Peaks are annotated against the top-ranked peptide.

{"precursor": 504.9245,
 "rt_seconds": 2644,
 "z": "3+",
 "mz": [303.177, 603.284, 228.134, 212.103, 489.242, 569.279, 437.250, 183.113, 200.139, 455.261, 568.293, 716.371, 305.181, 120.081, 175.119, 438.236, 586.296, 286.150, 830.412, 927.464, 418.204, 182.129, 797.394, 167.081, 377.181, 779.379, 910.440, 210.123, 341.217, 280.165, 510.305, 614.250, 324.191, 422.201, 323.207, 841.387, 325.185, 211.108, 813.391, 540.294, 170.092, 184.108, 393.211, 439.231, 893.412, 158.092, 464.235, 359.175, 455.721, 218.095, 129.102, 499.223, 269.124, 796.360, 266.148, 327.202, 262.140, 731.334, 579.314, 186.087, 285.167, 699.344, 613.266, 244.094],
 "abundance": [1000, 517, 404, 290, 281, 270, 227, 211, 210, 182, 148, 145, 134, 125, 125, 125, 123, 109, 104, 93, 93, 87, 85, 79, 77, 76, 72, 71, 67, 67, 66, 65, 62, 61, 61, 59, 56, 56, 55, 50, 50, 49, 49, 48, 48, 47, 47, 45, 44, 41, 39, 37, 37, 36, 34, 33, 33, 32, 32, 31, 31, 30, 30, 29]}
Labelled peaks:
ion	m/z
y1 +R	175.119
y2 +Q	303.177
y3 +D	418.204
y4 +A	489.242
y5 +N	603.284
y6 +L	716.371
y7 +N	830.412
y8 +P	927.464
y8 2+	464.235
b2 +QV	228.134
b3 +L	341.217
b4 +N	455.261
b5 +M	586.296
b7 +PN	797.394
y1-NH3	158.092
y2-H2O	285.167
y2-NH3	286.150
y6-NH3	699.344
y7-NH3	813.391
y8-NH3	910.440
y8-NH3 2+	455.721
b2-H2O	210.123
b2-NH3	211.108
b3-H2O	323.207
b3-NH3	324.191
b4-H2O	437.250
b4-NH3	438.236
b5-H2O	568.293
b5-NH3	569.279
b7-H2O	779.379
a2	200.139
int(PN-CO)	184.108
int(NA)	186.087
int(PN)	212.103
int(DQ)	244.094
int(PNL)	325.185
int(VLN)	327.202
int(LNM)	359.175
int(PNLN)	439.231
First choice: QVLNMPNLNADQR
Probability: 0.99
Modifications: none
Elemental formula: C62H105N21O21S
Mass error: +0.1 ppm
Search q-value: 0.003
Observed mass: 1511.752 Da
Termini: one end was not made by the enzyme

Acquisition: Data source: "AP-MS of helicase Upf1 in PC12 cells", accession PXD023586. Recorded for this sample: organism: Rattus norvegicus; strain: PC12; material: cells; treatment: none (naive); extract: immunoprecipitate, on-bead tryptic digest; mixed pair: Upf1 IP (heavy 18O) and IgG control IP (light 16O). Peptides were generated by digestion with trypsin. Peptides were fragmented with HCD and the spectra were recorded on Q Exactive.